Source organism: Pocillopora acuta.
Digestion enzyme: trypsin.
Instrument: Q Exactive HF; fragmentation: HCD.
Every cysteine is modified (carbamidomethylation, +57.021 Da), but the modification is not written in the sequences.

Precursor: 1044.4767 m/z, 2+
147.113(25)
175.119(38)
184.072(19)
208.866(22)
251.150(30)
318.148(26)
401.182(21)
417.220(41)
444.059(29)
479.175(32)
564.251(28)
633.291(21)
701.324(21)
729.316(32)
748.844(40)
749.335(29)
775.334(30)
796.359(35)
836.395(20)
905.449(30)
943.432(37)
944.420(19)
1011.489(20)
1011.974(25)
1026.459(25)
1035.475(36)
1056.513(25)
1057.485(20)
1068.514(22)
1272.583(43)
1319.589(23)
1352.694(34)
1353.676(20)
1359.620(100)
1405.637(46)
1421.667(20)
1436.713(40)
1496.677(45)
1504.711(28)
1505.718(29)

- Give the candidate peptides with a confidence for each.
  #1 FDTDIHSSELFYTDANGR (strong, 90%)

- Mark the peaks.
  1359.620 -> y12, 1496.677 -> y13, 1272.583 -> y11, 417.220 -> y4, 748.844 -> y13++, 175.119 -> y1, 943.432 -> y8, 1035.475 -> precursor-H2O++, 796.359 -> y7, 729.316 -> b6, 479.175 -> b4, 251.150 -> IH internal, 564.251 -> b10-H2O++, 1056.513 -> y9, 701.324 -> a6, 633.291 -> y6
Probably mixed in: AVM[+15.9949]TYVSSYYHAFTSSQK [z=2] - 147.113 -> y1, 318.148 -> b3, 905.449 -> y8, 1068.514 -> y9, 1405.637 -> y12, 1504.711 -> y13